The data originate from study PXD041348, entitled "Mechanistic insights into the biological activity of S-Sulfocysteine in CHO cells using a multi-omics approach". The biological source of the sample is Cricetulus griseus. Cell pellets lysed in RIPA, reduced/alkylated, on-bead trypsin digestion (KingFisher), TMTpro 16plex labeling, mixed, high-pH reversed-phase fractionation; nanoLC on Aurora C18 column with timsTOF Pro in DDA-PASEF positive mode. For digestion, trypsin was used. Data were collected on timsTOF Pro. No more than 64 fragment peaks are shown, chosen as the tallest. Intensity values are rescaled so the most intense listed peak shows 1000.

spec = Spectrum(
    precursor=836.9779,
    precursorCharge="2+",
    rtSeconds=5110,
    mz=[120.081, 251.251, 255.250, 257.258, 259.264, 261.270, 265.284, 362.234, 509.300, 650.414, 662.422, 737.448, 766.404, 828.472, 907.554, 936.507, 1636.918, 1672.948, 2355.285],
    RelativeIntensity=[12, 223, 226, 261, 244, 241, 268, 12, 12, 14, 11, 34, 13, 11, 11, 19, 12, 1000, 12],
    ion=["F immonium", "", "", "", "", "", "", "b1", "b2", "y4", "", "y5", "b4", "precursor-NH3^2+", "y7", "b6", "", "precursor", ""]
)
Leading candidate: (tmtpro)-GFQEAVSAGAK(tmtpro)
Estimated probability: 0.90
Modified residues: a TMTpro tag on the N-terminus and a TMTpro tag on K11; Calculated monoisotopic mass: 1671.9441 Da; Mass error: -1.7 ppm; Cleavages seen: 5 of 10; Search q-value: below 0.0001; Order taken from the database: Q3-E4, A5-V6, A8-K11